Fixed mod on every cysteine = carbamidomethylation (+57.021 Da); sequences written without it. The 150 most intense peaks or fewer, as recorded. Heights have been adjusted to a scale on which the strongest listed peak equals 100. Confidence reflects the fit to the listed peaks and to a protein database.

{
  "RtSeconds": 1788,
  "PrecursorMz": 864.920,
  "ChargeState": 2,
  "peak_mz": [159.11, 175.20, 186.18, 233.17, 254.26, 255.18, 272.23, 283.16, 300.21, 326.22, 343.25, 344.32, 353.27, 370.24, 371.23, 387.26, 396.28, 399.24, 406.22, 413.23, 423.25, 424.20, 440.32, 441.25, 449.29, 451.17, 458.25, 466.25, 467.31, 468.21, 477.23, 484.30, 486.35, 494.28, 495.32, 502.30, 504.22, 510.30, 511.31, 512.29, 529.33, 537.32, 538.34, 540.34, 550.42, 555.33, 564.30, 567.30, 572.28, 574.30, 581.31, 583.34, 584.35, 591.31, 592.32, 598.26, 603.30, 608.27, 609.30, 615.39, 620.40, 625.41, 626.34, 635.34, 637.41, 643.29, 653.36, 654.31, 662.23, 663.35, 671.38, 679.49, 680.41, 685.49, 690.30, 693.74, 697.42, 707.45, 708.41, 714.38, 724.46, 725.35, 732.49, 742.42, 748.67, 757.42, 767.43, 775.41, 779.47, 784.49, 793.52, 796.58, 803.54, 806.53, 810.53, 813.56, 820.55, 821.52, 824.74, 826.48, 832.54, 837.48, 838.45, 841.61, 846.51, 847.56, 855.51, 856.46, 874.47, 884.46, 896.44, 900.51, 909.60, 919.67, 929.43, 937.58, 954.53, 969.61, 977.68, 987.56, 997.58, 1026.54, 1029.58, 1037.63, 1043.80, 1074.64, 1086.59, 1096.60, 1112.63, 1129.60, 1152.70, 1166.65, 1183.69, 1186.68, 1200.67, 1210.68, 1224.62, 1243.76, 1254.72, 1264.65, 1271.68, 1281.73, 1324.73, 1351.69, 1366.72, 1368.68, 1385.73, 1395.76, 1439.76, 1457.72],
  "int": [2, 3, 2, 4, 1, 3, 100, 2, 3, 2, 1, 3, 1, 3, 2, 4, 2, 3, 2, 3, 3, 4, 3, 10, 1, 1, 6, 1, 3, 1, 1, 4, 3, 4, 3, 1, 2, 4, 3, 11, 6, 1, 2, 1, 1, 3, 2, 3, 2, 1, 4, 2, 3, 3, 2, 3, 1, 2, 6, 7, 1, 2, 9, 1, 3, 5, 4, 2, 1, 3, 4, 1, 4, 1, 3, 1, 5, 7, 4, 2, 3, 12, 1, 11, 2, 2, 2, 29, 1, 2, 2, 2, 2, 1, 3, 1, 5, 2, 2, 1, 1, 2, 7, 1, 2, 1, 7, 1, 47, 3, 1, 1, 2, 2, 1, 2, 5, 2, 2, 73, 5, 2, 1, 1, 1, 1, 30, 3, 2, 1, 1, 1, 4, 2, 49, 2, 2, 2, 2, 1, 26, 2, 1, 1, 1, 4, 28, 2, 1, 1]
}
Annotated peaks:
  272.23 y2
  987.56 y8
  1200.67 y10
  874.47 y7
  1086.59 y9
  775.41 y6
  1385.73 y12
  1271.68 y11
  725.35 b8-NH3
  742.42 b8
  512.29 b6-NH3
  441.25 b5-NH3
  626.34 b7-NH3
  855.51 b9
  838.45 b9-NH3
  529.33 b6
  458.25 b5
  643.29 b7
  954.53 b10
  387.26 y3
  494.28 y8++
  1183.69 y10-NH3
  1368.68 y12-NH3
  344.32 b4
  724.46 b8-H2O
  486.35 y4
  255.18 y2-NH3
  440.32 b5-H2O
  598.26 y5-NH3
  370.24 y3-NH3
  1096.60 b11-H2O
  175.20 y1
  159.11 b2
  937.58 b10-NH3
  326.22 b4-H2O
  969.61 y8-H2O
  837.48 b9-H2O
  714.38 a8
Top hit: ASGQNANVIVCEVDPR
ID confidence: 0.99
Alternative assignments: none
PTMs: only the fixed ones; Molecular formula: C70H117N23O26S; Monoisotopic mass: 1727.8261 Da; Intensity explained: 69%; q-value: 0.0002; Precursor neutral mass: 1727.825 Da

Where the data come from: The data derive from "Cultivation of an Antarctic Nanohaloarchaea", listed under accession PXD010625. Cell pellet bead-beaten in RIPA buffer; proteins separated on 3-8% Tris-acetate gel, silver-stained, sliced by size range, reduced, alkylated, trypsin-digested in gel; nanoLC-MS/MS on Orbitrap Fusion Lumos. Experimental condition: run type: fraction series; organism: Candidatus Nanohaloarchaeum antarcticus with Halorubrum lacusprofundi (enrichment co-culture); material: cells (whole cell protein extract); extract: SDS-PAGE gel slice, in-gel trypsin digest; fraction: gel slice 52-95 kDa. Proteolysis was carried out with trypsin. Recorded on Orbitrap Fusion Lumos. Fragment tolerance: 0.5 m/z.